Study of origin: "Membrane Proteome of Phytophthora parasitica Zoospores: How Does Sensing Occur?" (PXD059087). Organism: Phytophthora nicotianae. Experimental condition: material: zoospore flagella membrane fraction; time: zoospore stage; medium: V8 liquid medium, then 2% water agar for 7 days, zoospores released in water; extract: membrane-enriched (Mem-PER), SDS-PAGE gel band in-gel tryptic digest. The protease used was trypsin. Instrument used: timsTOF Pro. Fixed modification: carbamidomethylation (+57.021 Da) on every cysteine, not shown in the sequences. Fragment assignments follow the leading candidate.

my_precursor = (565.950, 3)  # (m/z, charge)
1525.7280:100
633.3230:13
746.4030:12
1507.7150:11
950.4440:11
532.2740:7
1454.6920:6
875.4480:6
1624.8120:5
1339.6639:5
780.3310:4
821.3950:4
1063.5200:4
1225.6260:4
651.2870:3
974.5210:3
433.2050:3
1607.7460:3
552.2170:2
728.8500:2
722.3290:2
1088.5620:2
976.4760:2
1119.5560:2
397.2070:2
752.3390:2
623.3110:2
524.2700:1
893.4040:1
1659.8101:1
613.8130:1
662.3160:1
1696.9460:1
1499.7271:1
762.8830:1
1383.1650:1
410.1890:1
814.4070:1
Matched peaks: 433.21 = y3 +EER; 532.27 = y4 +V; 633.32 = y5 +T; 746.40 = y6 +L; 875.45 = y7 +E; 974.52 = y8 +V; 1088.56 = y9 +N; 1225.63 = y10 +H; 1339.66 = y11 +N; 1454.69 = y12 +N[Deamidated]; 1525.73 = y13 +A; 1624.81 = y14 +V; 722.33 = b7; 821.40 = b8 +V; 950.44 = b9 +E; 1063.52 = b10 +L; 1507.72 = y13-18; 623.31 = b12-18^2
ID: AVAN[Deamidated]NHNVELTVEER (moderate) / AVANN[Deamidated]HNVELTVEER (very low)
Neutral mass: 1694.828 Da